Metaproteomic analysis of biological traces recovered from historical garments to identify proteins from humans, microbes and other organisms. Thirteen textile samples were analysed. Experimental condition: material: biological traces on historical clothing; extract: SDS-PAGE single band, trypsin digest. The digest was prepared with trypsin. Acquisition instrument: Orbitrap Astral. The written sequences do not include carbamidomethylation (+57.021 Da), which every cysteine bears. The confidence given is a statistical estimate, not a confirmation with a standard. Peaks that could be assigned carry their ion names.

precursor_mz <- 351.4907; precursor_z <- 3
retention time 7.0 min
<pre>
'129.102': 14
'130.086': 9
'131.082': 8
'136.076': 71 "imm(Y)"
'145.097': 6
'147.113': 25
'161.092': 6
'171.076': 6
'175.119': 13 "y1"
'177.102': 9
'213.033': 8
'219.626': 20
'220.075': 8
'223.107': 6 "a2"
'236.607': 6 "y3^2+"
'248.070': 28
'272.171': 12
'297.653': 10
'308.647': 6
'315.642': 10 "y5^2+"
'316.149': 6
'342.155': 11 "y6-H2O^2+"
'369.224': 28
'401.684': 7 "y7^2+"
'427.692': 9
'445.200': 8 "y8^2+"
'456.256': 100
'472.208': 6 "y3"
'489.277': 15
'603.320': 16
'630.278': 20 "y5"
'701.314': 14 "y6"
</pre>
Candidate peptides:
1) YSTAGTHCR (confidence 99%)
Mods: only the fixed ones
Chemical formula: C42H65N15O15S
Share of listed intensity explained: 33%
Precursor neutral mass: 1051.450 Da
Order not shown by the fragments: G5-T6, H7-C8